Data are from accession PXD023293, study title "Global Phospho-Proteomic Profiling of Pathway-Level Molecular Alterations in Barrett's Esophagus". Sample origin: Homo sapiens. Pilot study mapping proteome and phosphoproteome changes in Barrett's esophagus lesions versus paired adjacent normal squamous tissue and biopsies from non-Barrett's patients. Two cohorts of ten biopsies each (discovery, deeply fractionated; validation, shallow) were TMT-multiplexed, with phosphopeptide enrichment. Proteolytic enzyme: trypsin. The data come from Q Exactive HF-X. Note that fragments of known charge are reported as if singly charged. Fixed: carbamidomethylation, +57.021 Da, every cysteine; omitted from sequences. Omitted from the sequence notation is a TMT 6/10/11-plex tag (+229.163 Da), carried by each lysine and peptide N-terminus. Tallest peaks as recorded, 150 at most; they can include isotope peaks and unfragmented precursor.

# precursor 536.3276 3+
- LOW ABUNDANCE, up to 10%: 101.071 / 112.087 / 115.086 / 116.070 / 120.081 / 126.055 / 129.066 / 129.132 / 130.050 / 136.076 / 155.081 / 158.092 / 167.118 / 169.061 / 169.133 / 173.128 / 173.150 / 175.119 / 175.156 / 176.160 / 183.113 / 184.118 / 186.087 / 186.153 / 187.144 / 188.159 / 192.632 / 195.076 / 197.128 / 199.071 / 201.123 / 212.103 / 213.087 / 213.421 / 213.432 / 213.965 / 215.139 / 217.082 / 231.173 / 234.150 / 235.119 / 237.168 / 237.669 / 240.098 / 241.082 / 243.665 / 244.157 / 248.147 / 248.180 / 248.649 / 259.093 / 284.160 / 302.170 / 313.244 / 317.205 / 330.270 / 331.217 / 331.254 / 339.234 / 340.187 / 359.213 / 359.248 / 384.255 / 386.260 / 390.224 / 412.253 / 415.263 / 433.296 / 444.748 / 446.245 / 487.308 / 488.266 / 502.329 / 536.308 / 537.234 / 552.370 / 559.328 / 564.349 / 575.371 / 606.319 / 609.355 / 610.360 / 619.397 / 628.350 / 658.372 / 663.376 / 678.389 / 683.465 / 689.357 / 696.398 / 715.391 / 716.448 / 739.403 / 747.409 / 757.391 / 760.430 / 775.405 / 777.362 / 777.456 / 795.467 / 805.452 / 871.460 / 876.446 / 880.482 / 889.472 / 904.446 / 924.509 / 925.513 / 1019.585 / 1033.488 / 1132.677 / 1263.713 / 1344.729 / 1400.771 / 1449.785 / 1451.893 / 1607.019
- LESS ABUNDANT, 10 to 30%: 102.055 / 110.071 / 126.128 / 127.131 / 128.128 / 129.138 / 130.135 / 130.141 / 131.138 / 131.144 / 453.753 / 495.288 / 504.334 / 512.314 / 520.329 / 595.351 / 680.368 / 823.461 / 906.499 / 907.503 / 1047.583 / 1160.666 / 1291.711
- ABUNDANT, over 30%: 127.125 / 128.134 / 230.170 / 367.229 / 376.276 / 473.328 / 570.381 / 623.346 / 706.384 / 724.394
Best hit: HQQTVTIPPK (99%)
PTMs: only the fixed ones; Matched intensity: 71%; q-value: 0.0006; Source protein: Complement C3 (C3, P01024); Measured neutral mass: 1605.961 Da; Order not shown by the fragments: none
Annotation: 376.276 -> y1, 473.328 -> y2, 237.168 -> y2^2, 570.381 -> y3, 683.465 -> y4, 367.229 -> b1, 495.288 -> b2, 248.147 -> b2^2, 623.346 -> b3, 724.394 -> b4, 823.461 -> b5, 924.509 -> b6, 359.248 -> y1-NH3, 552.370 -> y3-H2O, 606.319 -> b3-NH3, 706.384 -> b4-H2O, 805.452 -> b5-H2O, 906.499 -> b6-H2O, 453.753 -> b6-H2O^2, 1019.585 -> b7-H2O, 339.234 -> a1, 595.351 -> a3, 696.398 -> a4, 795.467 -> a5, 173.128 -> internal-TV-CO, 183.113 -> internal-TV-H2O, 187.144 -> internal-TI-CO, 197.128 -> internal-TI-H2O, 201.123 -> internal-TV, 215.139 -> internal-TI, 284.160 -> internal-TVT-H2O, 302.170 -> internal-TVT, 101.071 -> imm Q, 110.071 -> imm H, 230.170 -> cleaved tag, 126.128 -> tag reporter, 127.125 -> tag reporter, 127.131 -> tag reporter, 128.128 -> tag reporter, 128.134 -> tag reporter, 129.132 -> tag reporter, 129.138 -> tag reporter, 130.135 -> tag reporter, 130.141 -> tag reporter, 131.138 -> tag reporter, 131.144 -> tag reporter, 231.173 -> cleaved tag M+1, 237.669 -> y2^2 M+1, 248.649 -> b2^2 M+1, 907.503 -> b6-H2O M+1, 925.513 -> b6 M+1